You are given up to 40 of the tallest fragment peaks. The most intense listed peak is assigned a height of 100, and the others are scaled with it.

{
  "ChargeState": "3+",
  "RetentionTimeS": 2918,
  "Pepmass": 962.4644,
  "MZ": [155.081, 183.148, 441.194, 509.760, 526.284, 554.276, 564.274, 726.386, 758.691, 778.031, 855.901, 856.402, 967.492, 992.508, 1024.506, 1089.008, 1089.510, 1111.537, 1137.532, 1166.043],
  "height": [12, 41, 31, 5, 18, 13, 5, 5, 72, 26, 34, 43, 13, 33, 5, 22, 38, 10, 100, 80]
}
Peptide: GLTGP[Oxidation]IGPP[Oxidation]GPAGAP[Oxidation]GDKGESGPSGPAGPTGAR
Est. probability: 35%
Interpreted peaks:
- 155.08: internal-GP
- 726.39: y8
- 855.90: y19^2
- 856.40: y19^2 iso1
- 967.49: y11
- 1024.51: y12
- 1089.01: y25^2
- 1089.51: y25^2 iso1
- 1111.54: y13
- 1137.53: y26^2
- 1166.04: y27^2

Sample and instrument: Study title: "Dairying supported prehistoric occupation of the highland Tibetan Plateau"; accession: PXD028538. Source species: Homo sapiens. Recorded for this sample: extract: SP3 protein extraction, tryptic peptides. Protease used: trypsin. Spectrometer: Q Exactive.